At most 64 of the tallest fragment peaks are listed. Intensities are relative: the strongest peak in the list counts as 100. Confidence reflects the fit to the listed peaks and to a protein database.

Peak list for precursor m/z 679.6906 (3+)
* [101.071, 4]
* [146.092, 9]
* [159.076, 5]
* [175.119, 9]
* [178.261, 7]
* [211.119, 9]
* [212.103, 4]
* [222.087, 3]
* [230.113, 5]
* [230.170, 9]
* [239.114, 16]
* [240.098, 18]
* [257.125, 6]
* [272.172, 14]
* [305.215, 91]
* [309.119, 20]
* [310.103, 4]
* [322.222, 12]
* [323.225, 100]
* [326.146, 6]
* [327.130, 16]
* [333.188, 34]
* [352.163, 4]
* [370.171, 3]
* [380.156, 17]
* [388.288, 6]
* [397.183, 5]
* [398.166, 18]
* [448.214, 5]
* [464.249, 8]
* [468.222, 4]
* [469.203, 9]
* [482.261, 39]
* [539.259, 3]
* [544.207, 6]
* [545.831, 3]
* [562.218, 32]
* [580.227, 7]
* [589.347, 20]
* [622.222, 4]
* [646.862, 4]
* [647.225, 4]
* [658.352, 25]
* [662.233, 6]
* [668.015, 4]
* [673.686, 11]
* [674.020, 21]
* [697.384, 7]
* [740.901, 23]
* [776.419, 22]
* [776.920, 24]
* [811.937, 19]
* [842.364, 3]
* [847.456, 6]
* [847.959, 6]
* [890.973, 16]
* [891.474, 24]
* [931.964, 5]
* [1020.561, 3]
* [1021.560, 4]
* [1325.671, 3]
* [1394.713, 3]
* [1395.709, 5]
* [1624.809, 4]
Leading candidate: QQSAAASTDSK[TMTpro]PIDASR
Estimated probability: 99%
Next best: none
Modifications: a TMTpro tag on K11
Precursor error: +2.0 ppm
From protein: Aminoacyl tRNA synthase complex-interacting multifunctional protein 1 (Aimp1, P31230)
Residues whose order the peaks leave open: P12-I13, A15-S16
Explained peaks:
cleaved tag	305.22
y(3)	333.19
y(6)	658.35
y(12)²⁺ isotope	776.92
y(15)²⁺ isotope	891.47
y(11)²⁺	740.90
y(12)²⁺	776.42
p-NH3³⁺	674.02
y(8)²⁺	589.35
y(13)²⁺	811.94
b(2)-NH3	240.10
b(4)-NH3	398.17
b(3)-NH3	327.13
y(15)²⁺	890.97
b(2)-H2O	239.11
p-H2O³⁺	673.69
y(1)	175.12
b(5)-NH3	469.20
y(10)²⁺	697.38
y(14)²⁺ isotope	847.96
b(3)-H2O	326.15
b(2)	257.13
y(14)²⁺	847.46
y(4)	448.21
b(4)-H2O	397.18
internal SAA	230.11
y(9)²⁺	646.86
a(1)	101.07
b(5)-H2O	468.22
internal SAA-H2O	212.10
y(7)²⁺	545.83
b(9)-H2O	842.36
b(6)-H2O	539.26

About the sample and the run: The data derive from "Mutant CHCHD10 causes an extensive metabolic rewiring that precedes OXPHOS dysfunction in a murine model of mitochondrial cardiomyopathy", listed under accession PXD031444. Sample species: Mus musculus. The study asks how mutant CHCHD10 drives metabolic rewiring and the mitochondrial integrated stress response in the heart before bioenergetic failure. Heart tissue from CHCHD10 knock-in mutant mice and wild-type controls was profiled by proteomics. Sample details: material: heart. Cleaved with trypsin. Spectra from Orbitrap Fusion Lumos, fragmentation method HCD.